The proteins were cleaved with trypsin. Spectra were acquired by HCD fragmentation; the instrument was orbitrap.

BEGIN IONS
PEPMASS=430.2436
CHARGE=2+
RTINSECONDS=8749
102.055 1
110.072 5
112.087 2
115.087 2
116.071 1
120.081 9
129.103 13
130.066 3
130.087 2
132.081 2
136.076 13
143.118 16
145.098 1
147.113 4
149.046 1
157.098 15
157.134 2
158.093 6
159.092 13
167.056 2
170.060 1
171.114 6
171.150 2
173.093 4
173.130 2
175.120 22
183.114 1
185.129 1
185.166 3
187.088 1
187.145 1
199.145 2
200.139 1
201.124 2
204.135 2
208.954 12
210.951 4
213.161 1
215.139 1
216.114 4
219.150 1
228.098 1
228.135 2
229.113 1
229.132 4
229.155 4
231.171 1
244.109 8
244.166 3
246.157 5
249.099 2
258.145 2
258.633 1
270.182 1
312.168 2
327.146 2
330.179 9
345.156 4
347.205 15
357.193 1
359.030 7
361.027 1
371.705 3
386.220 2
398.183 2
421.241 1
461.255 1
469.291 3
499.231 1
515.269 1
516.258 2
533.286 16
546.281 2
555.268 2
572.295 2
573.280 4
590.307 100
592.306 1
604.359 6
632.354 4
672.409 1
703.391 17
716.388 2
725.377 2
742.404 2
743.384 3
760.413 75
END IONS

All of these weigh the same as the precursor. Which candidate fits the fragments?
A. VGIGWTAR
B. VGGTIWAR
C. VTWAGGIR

Candidate A. Matched b and y ions by option: 9 for A, 5 for B and 5 for C.

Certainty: near certain
Assigned peaks:
m/z 590.307: y(5)
m/z 760.413: y(7)
m/z 175.120: y(1)
m/z 703.391: y(6)
m/z 533.286: y(4)
m/z 143.118: int GI-CO
m/z 157.098: b(2)
m/z 347.205: y(3)
m/z 159.092: imm. W
m/z 129.103: a(2)
m/z 330.179: y(3)-NH3
m/z 244.109: int GW
m/z 158.093: y(1)-NH3
m/z 171.114: int GI
m/z 246.157: y(2)
m/z 229.132: y(2)-NH3
m/z 345.156: int GWT
m/z 173.093: int TA
m/z 216.114: int GW-CO
m/z 573.280: y(5)-NH3
m/z 371.705: y(7)-H2O++
m/z 743.384: y(7)-NH3
m/z 112.087: imm. R-NH3
m/z 228.135: int GIG
m/z 516.258: y(4)-NH3
m/z 327.146: int GWT-H2O
m/z 572.295: y(5)-H2O
m/z 742.404: y(7)-H2O
m/z 145.098: int TA-CO
m/z 258.633: y(4)-NH3++
m/z 357.193: int IGW
m/z 421.241: p-H2O++
m/z 270.182: b(3)
m/z 515.269: y(4)-H2O